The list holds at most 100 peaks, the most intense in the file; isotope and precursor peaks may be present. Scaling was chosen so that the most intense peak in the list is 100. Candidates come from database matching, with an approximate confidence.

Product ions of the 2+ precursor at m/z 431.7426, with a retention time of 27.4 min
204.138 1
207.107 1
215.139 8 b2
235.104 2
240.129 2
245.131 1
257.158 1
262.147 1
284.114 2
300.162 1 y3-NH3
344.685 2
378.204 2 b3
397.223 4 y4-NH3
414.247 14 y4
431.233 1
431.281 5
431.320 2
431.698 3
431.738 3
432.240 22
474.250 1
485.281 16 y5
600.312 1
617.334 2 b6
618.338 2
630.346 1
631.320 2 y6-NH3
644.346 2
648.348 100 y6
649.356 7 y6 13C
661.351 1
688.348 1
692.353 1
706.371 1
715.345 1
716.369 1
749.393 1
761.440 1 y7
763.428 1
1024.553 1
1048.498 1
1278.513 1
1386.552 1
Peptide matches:
1) TIYAPAAR 99%
PTMs: none | Molecular formula: C39H63N11O11 | Calculated monoisotopic mass: 861.4709 Da | Mass error: -0.2 ppm | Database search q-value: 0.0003 | Stretches of unproven order: P5-A6, A7-R8

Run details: The sample was prepared from Oncorhynchus mykiss. Recorded for this sample: material: posterior intestinal mucosa; treatment: Yersinia ruckeri biotype 2 (A7959-11) bath exposure; time: 3 days post exposure; extract: FASP tryptic digest. Peptides were generated by digestion with trypsin. Acquisition was done on TripleTOF 5600.